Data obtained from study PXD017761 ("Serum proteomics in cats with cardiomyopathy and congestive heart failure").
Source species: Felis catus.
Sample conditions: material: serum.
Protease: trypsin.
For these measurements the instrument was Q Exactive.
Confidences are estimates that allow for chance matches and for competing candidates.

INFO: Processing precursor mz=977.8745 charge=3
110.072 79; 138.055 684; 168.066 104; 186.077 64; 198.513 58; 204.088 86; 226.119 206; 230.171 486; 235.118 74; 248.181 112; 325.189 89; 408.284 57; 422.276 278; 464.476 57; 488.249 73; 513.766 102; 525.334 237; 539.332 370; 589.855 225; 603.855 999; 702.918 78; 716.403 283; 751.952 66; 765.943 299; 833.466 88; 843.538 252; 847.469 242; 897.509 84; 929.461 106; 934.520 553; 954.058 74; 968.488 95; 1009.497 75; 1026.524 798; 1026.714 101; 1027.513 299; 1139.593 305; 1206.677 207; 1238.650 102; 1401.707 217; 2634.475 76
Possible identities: {"[TMT6plex]-AK[TMT6plex]GQPHEPQVYVLPPAQEELSR": 0.90}
Modified residues: a TMT 6/10/11-plex tag on the N-terminus and a TMT 6/10/11-plex tag on K2 | Formula: C126[13C]8H213N33[15N]2O38 | Calculated mass: 2930.6020 Da | Cleavages seen: 9 of 21 | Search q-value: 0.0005
Matched peaks: 110.072: Imm-H, 226.119: QP internal, 230.171: intact tag, 235.118: PH internal, 422.276: b4++, 488.249: PQVY internal, 513.766: y9++, 539.332: b6++, 603.855: b7++, 716.403: b9++, 765.943: b10++, 843.538: b4+, 847.469: b11++, 929.461: y8+, 1009.497: y9-NH3+, 1026.524: y9+, 1139.593: y10+, 1206.677: b7+, 1238.650: y11+, 1401.707: y12+